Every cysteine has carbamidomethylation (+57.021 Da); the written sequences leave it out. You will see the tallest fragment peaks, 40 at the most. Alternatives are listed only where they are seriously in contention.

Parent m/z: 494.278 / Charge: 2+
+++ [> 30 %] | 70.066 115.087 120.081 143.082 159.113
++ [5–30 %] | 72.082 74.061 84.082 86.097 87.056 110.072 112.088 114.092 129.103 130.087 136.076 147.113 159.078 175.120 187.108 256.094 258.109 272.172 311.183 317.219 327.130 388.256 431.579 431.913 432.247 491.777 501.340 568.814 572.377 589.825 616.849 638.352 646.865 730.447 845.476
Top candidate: AADGTALAGLK, confident
Elemental formula: C42H74N12O15
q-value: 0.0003
Marked peaks: 115.087 a2, 143.082 b2, 388.256 y4, 147.113 y1, 317.219 y3, 845.476 y9, 129.103 y1-H2O, 572.377 y6, 730.447 y8, 86.097 immonium L/I, 130.087 y1-NH3, 501.340 y5, 84.082 immonium K-NH3, 74.061 immonium T, 258.109 b3

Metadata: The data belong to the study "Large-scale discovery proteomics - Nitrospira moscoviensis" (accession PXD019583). Origin (species): Nitrospira moscoviensis. Conditions of this sample: strain: M-1; genome: NZ_CP011801.1; material: cells; medium: NOB mineral salts medium with nitrite; setting: membrane bioreactor, steady state; extract: membrane protein fraction (DDM solubilised). Protein cleavage by trypsin. Analysis was carried out on Q Exactive.